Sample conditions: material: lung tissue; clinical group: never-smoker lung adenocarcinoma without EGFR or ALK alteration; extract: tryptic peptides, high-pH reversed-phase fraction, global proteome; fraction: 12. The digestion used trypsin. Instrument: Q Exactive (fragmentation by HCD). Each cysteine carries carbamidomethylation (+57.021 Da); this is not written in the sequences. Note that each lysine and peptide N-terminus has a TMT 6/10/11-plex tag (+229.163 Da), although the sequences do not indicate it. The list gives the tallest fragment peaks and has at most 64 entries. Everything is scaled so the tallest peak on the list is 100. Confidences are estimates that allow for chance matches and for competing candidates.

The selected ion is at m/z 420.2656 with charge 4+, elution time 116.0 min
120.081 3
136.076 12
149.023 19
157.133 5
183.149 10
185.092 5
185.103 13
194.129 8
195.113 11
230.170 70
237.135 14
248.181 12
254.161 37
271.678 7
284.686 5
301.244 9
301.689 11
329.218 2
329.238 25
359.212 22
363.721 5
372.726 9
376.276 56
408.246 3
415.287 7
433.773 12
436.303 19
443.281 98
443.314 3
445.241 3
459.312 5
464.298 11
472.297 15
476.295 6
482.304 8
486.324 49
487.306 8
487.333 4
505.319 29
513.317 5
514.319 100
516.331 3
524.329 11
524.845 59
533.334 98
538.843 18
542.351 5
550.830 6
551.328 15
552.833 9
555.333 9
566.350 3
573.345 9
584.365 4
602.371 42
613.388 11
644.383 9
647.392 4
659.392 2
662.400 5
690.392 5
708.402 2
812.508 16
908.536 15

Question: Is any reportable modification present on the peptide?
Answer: Negative.

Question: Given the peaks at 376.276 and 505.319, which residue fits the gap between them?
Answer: The interval measures 129.043 and matches glutamate (E), residue mass 129.043.

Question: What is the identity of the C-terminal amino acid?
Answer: Residue: lysine (K).

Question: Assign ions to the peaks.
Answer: 376.276 = y1+, 505.319 = y2+, 602.371 = y3+, 301.689 = y3++, 812.508 = y5+, 533.334 = y7++, 329.238 = b1+, 443.281 = b2+, 514.319 = b3+, 613.388 = b4+, 433.773 = b6++, 482.304 = b7++, 538.843 = b8++, 487.306 = y2-H2O+, 584.365 = y3-H2O+, 476.295 = y6-NH3++, 524.329 = y7-H2O++, 301.244 = a1+, 415.287 = a2+, 486.324 = a3+, 254.161 = int(PR), 464.298 = int(PRPI), 690.392 = int(PRPIPE), 230.170 = intact tag

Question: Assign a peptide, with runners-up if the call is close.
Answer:
  VNAVPRPIPEK	99%